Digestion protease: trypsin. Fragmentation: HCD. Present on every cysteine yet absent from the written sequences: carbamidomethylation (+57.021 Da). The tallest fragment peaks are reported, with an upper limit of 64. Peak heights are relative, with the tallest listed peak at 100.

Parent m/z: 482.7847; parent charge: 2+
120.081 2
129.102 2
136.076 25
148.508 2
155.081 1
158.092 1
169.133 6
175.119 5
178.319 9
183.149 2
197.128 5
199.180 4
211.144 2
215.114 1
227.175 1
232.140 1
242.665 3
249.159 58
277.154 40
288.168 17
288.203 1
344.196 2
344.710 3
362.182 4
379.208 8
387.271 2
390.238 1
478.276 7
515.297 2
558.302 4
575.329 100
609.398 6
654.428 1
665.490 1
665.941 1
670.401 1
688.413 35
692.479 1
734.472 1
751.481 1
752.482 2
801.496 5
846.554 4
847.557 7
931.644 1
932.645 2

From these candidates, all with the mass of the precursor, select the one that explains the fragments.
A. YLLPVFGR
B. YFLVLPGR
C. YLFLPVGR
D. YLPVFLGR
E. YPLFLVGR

Candidate A: YLLPVFGR. Matched b and y ions per candidate: 11 for A, 4 for B, 6 for C, 6 for D and 3 for E.

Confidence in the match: almost certain, 99%
Fragment ions: 175.119 y1 | 232.140 y2 | 379.208 y3 | 478.276 y4 | 575.329 y5 | 288.168 y5++ | 688.413 y6 | 344.710 y6++ | 801.496 y7 | 277.154 b2 | 390.238 b3 | 158.092 y1-NH3 | 215.114 y2-NH3 | 362.182 y3-NH3 | 558.302 y5-NH3 | 249.159 a2 | 169.133 int. PV-CO | 183.149 int. LP-CO | 197.128 int. PV | 199.180 int. LL-CO | 211.144 int. LP | 227.175 int. LL | 344.196 int. PVF | 120.081 imm(F) | 136.076 imm(Y)